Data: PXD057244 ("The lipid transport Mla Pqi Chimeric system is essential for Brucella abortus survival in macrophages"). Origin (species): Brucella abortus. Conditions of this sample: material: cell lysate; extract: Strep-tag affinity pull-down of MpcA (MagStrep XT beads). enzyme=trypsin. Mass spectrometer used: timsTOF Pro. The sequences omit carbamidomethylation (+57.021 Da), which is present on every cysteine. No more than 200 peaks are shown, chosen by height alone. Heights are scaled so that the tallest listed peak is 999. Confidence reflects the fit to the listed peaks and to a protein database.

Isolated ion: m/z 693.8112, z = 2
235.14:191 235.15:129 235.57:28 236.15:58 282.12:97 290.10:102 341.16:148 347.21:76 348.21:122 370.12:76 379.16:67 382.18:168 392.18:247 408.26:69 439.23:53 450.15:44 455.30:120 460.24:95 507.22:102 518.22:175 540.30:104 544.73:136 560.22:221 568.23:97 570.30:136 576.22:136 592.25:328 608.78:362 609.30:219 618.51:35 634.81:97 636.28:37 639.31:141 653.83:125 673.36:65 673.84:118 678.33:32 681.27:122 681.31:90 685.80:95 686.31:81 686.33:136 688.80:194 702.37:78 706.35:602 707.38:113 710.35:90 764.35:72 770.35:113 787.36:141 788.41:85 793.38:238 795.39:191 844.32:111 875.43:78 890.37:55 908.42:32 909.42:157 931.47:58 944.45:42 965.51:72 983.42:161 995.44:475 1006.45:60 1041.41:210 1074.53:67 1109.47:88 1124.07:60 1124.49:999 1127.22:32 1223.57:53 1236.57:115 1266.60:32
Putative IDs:
1) YVESDSPFDTAR	99%
Error: -1.5 ppm | Share of listed intensity explained: 35% | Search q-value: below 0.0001 | Protein match: ABC transporter, periplasmic substrate-binding protein (BruAb2_0753, Q577M9) | Location: 277-288 | Precursor neutral mass: 1385.608 Da | Order not shown by the fragments: F8-R12
Fragment assignments: a2 235.14 | a2 iso1 236.15 | SDS internal 290.10 | b3 392.18 | b5-H2O 576.22 | y5 609.30 | b6 681.27 | y6 706.35 | y7 793.38 | y8 908.42 | y9 995.44 | y10 1124.49 | y11 1223.57